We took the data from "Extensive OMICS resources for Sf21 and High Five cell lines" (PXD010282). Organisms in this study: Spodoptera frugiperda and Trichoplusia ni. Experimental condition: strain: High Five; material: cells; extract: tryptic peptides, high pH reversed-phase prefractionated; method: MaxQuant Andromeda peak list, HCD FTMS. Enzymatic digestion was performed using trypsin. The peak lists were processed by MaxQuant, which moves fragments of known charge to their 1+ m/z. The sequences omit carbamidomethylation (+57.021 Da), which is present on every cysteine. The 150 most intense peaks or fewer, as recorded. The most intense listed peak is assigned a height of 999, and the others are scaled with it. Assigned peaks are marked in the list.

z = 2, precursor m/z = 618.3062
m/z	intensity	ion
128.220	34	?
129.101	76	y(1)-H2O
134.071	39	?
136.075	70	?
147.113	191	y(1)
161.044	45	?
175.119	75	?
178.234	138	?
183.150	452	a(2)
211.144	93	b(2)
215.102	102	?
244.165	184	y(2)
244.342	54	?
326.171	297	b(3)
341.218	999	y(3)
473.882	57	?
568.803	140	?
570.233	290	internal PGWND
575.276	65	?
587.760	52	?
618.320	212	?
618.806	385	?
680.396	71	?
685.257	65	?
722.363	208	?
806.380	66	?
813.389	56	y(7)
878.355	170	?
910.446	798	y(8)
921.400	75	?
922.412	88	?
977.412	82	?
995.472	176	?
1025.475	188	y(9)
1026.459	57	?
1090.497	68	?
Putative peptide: PIDPGWNDPPK [near certain, 99%]
Mods: none; Chemical formula: C57H82N14O17; Intensity explained: 58%; Cleavages seen: 6 of 10; Measured neutral mass: 1234.598 Da; Peptide ends: one end was not made by the enzyme; Order not shown by the fragments: P1-I2, G5-D8